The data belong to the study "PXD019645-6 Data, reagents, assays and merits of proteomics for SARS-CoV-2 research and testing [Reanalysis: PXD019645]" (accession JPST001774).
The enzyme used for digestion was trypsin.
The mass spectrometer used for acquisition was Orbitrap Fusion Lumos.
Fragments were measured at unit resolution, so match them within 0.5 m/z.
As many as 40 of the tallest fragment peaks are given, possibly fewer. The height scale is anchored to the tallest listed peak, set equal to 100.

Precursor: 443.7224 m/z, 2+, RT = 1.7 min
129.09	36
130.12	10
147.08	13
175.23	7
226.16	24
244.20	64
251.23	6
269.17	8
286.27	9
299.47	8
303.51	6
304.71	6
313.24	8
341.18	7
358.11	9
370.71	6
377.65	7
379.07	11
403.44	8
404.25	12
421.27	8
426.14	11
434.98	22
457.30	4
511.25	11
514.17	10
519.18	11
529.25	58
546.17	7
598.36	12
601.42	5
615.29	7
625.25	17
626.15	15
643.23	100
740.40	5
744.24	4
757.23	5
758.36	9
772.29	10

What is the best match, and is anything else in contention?
ERQDNPK
Confidence in the match: 95%

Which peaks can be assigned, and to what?
129.09 -> y1-H2O+ | 147.08 -> y1+ | 226.16 -> y2-H2O+ | 244.20 -> y2+ | 269.17 -> b2-NH3+ | 286.27 -> b2+ | 341.18 -> y3-NH3+ | 358.11 -> y3+ | 434.98 -> parent-H2O++ | 511.25 -> b4-H2O+ | 529.25 -> b4+ | 601.42 -> y5+ | 615.29 -> a5+ | 625.25 -> b5-H2O+ | 643.23 -> b5+

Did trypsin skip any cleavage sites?
Number missed: 1, directly after R2.

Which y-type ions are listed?
y1, y2, y3 and y5.

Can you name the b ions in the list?
b2, b4 and b5.

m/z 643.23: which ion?
Ion: b5+. m/z: 643.23. Corresponds to the first 5 residues (ERQDN), charge 1+.